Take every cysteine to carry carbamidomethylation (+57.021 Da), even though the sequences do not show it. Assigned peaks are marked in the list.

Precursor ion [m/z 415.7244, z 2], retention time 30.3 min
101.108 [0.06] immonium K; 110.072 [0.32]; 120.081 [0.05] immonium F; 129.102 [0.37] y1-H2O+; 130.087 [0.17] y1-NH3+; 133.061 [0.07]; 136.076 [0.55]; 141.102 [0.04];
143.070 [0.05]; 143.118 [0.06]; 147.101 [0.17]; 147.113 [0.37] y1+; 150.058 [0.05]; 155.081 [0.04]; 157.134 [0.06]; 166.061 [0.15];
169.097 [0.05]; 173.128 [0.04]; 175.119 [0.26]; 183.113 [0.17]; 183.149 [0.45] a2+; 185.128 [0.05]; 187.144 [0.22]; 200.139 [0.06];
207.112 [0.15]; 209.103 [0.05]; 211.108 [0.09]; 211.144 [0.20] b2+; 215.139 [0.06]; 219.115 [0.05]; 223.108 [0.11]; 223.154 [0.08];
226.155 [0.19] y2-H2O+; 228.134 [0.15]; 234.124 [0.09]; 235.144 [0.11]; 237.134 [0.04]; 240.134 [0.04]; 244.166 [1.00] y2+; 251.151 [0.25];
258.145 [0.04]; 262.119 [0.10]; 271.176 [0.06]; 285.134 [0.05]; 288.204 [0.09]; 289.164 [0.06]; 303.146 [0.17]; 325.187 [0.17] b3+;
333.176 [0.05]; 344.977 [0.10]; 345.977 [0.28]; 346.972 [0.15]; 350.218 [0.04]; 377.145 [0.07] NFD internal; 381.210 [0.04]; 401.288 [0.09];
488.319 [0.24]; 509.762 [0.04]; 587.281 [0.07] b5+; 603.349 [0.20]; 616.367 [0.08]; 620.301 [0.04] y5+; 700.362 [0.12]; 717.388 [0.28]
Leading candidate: PLNFDPK
Estimated probability: 0.90
PTMs: none
Chemical formula: C39H59N9O11
Monoisotopic mass: 829.4334 Da
Mass error: +1.0 ppm
Explained intensity: 35%
Backbone bonds with an ion: 4 of 6
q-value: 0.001
Protein match: E1 ubiquitin-activating enzyme (CHLRE_09g386400v5, A8J1C1)
Order not fixed by the main ion series: P1-L2, F4-D5

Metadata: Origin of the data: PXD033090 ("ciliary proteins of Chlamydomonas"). Sample origin: Chlamydomonas reinhardtii. Cilia isolated by pH shock deciliation and sucrose gradient; RIPA lysis, acetone precipitation, reduction/alkylation, trypsin digestion in SDC; nano-LC C18 (EASY-nLC1200) on Q Exactive HF-X, DDA top 20 HCD; label-free quantification. Recorded for this sample: strain: 21gr (CC-1690, mt+); genotype: wild type; material: cilia. Enzyme used for proteolysis: trypsin. Fragmentation mode: HCD.